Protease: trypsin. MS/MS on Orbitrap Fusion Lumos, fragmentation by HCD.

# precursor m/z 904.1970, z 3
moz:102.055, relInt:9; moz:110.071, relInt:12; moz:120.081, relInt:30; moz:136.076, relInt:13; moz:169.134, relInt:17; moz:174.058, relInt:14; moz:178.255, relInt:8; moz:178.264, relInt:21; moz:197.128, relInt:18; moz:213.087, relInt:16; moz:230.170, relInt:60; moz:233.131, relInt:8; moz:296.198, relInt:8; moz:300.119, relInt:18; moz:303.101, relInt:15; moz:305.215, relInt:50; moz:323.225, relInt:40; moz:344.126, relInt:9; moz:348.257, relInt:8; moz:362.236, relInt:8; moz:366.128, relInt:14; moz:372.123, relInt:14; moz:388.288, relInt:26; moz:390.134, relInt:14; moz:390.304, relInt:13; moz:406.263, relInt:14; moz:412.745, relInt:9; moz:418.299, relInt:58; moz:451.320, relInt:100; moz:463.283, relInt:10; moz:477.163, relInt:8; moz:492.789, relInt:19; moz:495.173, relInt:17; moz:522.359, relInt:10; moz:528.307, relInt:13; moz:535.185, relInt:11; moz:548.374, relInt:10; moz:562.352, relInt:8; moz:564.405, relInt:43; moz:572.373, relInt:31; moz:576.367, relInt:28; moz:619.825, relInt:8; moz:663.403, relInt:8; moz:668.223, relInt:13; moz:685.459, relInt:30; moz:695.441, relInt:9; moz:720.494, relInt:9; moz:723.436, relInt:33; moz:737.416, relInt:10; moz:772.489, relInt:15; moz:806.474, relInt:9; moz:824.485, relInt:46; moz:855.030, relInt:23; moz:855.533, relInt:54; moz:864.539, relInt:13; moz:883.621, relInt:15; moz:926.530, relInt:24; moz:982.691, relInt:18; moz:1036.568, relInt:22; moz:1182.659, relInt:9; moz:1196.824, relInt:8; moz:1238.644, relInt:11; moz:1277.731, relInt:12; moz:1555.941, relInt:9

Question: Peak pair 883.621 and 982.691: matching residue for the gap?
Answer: Gap of 99.070 observed, consistent with residue mass 99.068 for valine (V).

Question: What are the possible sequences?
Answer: (tmtpro)-TGLFTPDMAFETIVK(tmtpro)K(tmtpro)
Chance of being right: 99%

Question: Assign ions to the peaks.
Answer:
451.320: y1 +K(tmtpro)
883.621: y2 +K(tmtpro)
982.691: y3 +V
1196.824: y5 +TI
772.489: y8++ +AFE
406.263: b1 +(tmtpro)-T
463.283: b2 +G
576.367: b3 +L
723.436: b4 +F
824.485: b5 +T
1036.568: b7 +PD
1238.644: b9 +MA
806.474: b5-H2O
548.374: a3
695.441: a4
344.126: int(PDM)
102.055: immonium E
120.081: immonium F
305.215: intact tag

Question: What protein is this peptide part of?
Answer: Dynamin-1 (Dnm1, P39053), residues 400 to 415.

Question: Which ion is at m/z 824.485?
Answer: The ion observed at m/z 824.485 is b5. It represents the first 5 residues (TGLFT), charge 1+.